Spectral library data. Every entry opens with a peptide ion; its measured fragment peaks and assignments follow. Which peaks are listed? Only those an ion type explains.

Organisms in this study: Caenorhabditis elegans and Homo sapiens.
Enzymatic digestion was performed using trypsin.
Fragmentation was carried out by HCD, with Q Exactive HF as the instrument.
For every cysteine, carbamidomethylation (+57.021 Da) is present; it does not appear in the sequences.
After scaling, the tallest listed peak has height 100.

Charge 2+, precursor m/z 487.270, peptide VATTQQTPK
70.066[13] (immonium P)
72.081[100] (immonium V)
74.061[15] (immonium T)
84.045[16] (immonium Q-NH3)
84.081[19] (immonium K-NH3)
101.072[16] (immonium Q)
129.102[36] (y1-H2O)
130.087[20] (y1-NH3)
143.118[76] (a2)
147.113[31] (y1)
155.082[8] (internal-AT-H2O)
171.113[62] (b2)
173.092[10] (internal-AT)
185.092[11] (internal-TT-H2O)
203.103[7] (internal-TT)
212.104[8] (internal-TQ-H2O)
226.155[9] (y2-H2O)
228.134[9] (y4-H2O^2+)
230.114[12] (internal-TQ)
244.166[42] (y2)
257.126[7] (internal-QQ)
345.213[14] (y3)
358.173[9] (internal-TQQ)
428.731[10] (y8-H2O^2+)
456.249[5] (y4-NH3)
459.219[6] (internal-TTQQ)
473.273[10] (y4)
584.304[9] (y5-NH3)
601.334[12] (y5)
702.376[20] (y6)
785.408[5] (y7-H2O)
803.426[25] (y7)
874.461[16] (y8)
Certainty: 0.99

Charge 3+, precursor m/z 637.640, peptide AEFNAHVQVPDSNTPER
158.092[4] (y1-NH3)
173.092[83] (a2)
175.119[28] (y1)
185.092[15] (internal-PD-CO)
197.129[4] (internal-VP)
201.087[46] (b2)
209.106[7] (internal-AH)
213.087[19] (internal-PD)
228.135[5] (internal-VQ)
237.135[7] (internal-HV)
262.118[4] (internal-FN)
300.119[5] (internal-PDS)
308.170[4] (internal-AHV)
323.146[8] (internal-NAH)
365.194[7] (internal-HVQ)
384.188[12] (y3-NH3)
401.214[26] (y3)
414.161[4] (internal-PDSN)
422.213[5] (internal-NAHV)
449.210[12] (b8^2+)
449.702[8] (y8-NH3^2+)
458.212[33] (y8^2+)
470.215[17] (internal-FNAH)
502.263[12] (y4)
533.237[4] (b5)
616.307[11] (y5)
642.298[8] (a6)
670.293[16] (b6)
686.315[4] (y6-NH3)
689.844[6] (y12^2+)
703.338[53] (y6)
769.361[19] (b7)
800.358[5] (y7-H2O)
801.344[5] (y7-NH3)
818.364[33] (y7)
855.911[9] (y15^2+)
897.418[42] (b8)
915.418[100] (y8)
996.491[12] (b9)
1014.486[13] (y9)
1125.525[7] (y10-NH3)
1142.544[16] (y10)
1241.610[12] (y11)
Certainty: 0.99

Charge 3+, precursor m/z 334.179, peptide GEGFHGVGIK
72.081[16] (immonium V)
74.061[4] (y1^2+)
84.045[11] (immonium E-H2O)
84.081[24] (immonium K-NH3)
86.097[39] (immonium L/I)
102.055[14] (immonium E)
110.072[17] (immonium H)
120.081[100] (immonium F)
129.102[29] (y1-H2O)
130.087[28] (y1-NH3)
147.113[42] (y1)
159.077[23] (a2)
187.071[8] (b2)
305.687[15] (y6^2+)
317.217[5] (y3)
351.177[3] (internal-HGVG)
407.732[5] (y8^2+)
473.307[7] (y5)
610.370[5] (y6)
Certainty: 0.98